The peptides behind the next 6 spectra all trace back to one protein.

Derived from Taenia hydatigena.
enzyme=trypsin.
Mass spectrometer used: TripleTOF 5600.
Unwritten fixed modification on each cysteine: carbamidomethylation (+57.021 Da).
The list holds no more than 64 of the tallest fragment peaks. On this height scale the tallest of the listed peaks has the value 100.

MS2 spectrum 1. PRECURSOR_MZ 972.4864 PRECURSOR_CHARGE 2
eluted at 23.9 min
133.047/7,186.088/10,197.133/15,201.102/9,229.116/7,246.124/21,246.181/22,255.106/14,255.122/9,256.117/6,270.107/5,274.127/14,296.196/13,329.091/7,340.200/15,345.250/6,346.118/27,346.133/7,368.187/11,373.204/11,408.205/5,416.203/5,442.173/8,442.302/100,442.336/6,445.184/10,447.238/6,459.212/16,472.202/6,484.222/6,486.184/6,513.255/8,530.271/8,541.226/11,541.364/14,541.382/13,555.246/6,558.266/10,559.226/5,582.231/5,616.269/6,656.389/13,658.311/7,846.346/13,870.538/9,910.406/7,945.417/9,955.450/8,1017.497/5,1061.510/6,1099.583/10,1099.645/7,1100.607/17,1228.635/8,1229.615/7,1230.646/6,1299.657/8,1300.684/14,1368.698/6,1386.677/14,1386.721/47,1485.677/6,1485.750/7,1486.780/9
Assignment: GQCIVSAEGGDTLDVPVVK
Estimated confidence: 99%
Identified fragments:
- b2, 186.088
- int. LD, 229.116
- y2, 246.181
- int. VPV, 296.196
- b3-17, 329.091
- y3, 345.250
- b3, 346.118
- b4-17, 442.173
- y4, 442.302
- a5, 530.271
- y5, 541.364
- b5, 558.266
- y6, 656.389
- y8, 870.538
- y11, 1099.583
- y12, 1228.635
- y13, 1299.657
- y14-18, 1368.698
- y14, 1386.721
- b15-17, 1485.677

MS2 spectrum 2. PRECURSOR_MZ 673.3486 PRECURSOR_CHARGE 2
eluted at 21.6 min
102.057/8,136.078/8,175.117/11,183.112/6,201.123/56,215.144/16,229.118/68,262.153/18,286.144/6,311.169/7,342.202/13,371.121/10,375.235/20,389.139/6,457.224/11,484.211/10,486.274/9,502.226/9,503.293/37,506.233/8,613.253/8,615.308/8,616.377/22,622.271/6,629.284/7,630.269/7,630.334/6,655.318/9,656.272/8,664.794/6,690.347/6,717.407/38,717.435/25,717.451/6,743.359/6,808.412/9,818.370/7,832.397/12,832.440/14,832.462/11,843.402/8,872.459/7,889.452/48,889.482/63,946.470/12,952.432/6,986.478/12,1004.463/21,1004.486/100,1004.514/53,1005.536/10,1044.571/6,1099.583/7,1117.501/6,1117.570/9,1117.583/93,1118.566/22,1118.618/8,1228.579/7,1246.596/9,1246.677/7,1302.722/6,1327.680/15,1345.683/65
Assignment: VEIDGDTIQLSR
Estimated confidence: 99%
Identified fragments:
- y1, 175.117
- a2, 201.123
- b2, 229.118
- y2, 262.153
- b3, 342.202
- y3, 375.235
- b4, 457.224
- y4-17, 486.274
- y4, 503.293
- y11-17^2, 615.308
- y5, 616.377
- b6, 629.284
- y6, 717.435
- y7, 832.462
- b8, 843.402
- y8-17, 872.459
- y8, 889.482
- y9-18, 986.478
- y9, 1004.514
- y10-18, 1099.583
- y10, 1117.583

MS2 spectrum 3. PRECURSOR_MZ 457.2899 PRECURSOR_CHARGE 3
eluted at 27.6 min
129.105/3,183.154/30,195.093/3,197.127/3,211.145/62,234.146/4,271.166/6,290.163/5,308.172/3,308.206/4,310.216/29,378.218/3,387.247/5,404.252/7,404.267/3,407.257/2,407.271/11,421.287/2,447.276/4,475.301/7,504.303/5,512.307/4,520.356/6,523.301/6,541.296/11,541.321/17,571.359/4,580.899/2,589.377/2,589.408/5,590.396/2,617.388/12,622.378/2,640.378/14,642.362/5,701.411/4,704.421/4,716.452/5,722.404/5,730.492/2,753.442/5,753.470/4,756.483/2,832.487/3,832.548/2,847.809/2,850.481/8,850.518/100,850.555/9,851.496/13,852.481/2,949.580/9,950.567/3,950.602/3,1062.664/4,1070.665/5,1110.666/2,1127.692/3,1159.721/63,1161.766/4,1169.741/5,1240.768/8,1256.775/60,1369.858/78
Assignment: LPPLVPIVHGLSK
Estimated confidence: 99%
Identified fragments:
- a2, 183.154
- b2, 211.145
- y2, 234.146
- int. HGL, 308.172
- int. PLV, 310.216
- y11^3, 387.247
- y4, 404.252
- int. PPLV, 407.271
- b4, 421.287
- int. PIVH, 447.276
- y9^2, 475.301
- b5, 520.356
- y5-18, 523.301
- y5, 541.321
- y11-18^2, 571.359
- y6-18, 622.378
- y6, 640.378
- b7, 730.492
- y7, 753.470
- y8, 850.518
- y9, 949.580
- y10, 1062.664
- y11, 1159.721
- y12, 1256.775
- parent, 1369.858

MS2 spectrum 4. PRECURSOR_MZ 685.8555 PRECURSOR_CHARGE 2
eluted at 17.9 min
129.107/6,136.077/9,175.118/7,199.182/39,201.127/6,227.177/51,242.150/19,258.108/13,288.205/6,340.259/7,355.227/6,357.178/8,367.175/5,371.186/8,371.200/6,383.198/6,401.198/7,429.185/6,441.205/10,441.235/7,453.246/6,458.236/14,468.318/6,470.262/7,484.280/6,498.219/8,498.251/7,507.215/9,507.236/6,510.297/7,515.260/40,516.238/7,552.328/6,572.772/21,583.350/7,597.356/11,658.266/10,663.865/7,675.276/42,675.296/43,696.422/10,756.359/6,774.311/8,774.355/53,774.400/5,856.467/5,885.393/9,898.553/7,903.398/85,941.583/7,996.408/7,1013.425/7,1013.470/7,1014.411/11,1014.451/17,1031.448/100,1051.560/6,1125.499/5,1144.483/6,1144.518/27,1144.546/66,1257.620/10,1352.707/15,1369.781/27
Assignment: ILIQEVCGPGER
Estimated confidence: 99%
Identified fragments:
- y1, 175.118
- a2, 199.182
- b2, 227.177
- int. IQ, 242.150
- int. QE, 258.108
- b3, 340.259
- int. QEV, 357.178
- y4-17, 441.205
- y4, 458.236
- b4, 468.318
- int. IQEV, 470.262
- y9-18^2, 507.236
- y5, 515.260
- y9^2, 516.238
- y10^2, 572.772
- b5, 597.356
- y6-17, 658.266
- y6, 675.296
- b6, 696.422
- y7-18, 756.359
- y7, 774.355
- b7, 856.467
- y8-18, 885.393
- y8, 903.398
- y9-17, 1014.451
- y9, 1031.448
- y10, 1144.546
- y11, 1257.620

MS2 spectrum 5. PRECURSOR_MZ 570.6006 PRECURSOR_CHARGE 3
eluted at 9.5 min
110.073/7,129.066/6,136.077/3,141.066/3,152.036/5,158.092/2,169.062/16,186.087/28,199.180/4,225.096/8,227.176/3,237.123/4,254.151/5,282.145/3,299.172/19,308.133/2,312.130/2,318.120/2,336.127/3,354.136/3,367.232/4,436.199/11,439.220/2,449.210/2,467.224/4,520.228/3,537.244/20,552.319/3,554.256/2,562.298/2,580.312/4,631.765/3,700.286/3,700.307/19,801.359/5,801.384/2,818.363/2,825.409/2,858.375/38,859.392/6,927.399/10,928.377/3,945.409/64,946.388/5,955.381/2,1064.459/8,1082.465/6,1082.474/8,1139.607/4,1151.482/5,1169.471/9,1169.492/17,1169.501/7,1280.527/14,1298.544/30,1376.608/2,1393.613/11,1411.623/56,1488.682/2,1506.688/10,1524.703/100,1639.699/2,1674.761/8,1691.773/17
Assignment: GQLLESHSGTYTCTR
Estimated confidence: 99%
Identified fragments:
- immonium H, 110.073
- immonium Y, 136.077
- a2, 158.092
- b2-17, 169.062
- b2, 186.087
- int. LL-28, 199.180
- int. SH, 225.096
- int. LL, 227.176
- b3-17, 282.145
- b3, 299.172
- int. SHS, 312.130
- y3, 436.199
- int. LESH, 467.224
- y4, 537.244
- y5, 700.307
- y6, 801.359
- y7, 858.375
- y8-18, 927.399
- y8-17, 928.377
- y8, 945.409
- y9-18, 1064.459
- y9, 1082.465
- y10-18, 1151.482
- y10, 1169.501
- y11-18, 1280.527
- y11, 1298.544
- y12-18, 1393.613
- y12, 1411.623
- y13-18, 1506.688
- y13, 1524.703

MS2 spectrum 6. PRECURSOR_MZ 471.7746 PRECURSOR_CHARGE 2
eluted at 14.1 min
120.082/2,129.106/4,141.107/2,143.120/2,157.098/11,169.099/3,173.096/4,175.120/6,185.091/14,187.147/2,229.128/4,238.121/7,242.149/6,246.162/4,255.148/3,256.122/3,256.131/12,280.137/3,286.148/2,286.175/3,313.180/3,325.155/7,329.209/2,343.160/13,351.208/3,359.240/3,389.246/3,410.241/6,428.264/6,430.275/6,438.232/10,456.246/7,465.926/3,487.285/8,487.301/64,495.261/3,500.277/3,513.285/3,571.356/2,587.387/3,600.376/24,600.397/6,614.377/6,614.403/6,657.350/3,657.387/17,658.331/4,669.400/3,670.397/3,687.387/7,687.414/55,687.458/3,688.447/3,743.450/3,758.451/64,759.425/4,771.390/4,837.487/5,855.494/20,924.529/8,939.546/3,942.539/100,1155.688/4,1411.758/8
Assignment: SPASLGALAR
Estimated confidence: 90%
Identified fragments:
- a2, 157.098
- int. PA, 169.099
- y1, 175.120
- b2, 185.091
- y2-17, 229.128
- b3-18, 238.121
- int. LGA, 242.149
- b3, 256.131
- b4-18, 325.155
- b4, 343.160
- y3, 359.240
- y9^2, 428.264
- y4, 430.275
- b5-18, 438.232
- b5, 456.246
- y5, 487.301
- b6-18, 495.261
- y6, 600.376
- y7-18, 669.400
- y7-17, 670.397
- y7, 687.414
- y8, 758.451
- y9-18, 837.487
- y9, 855.494
- parent, 942.539

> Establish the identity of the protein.
Basement membrane-specific heparan sulfate proteoglycan core protein (TcWFU_005152, A0ABR4QRE0, Taenia crassiceps).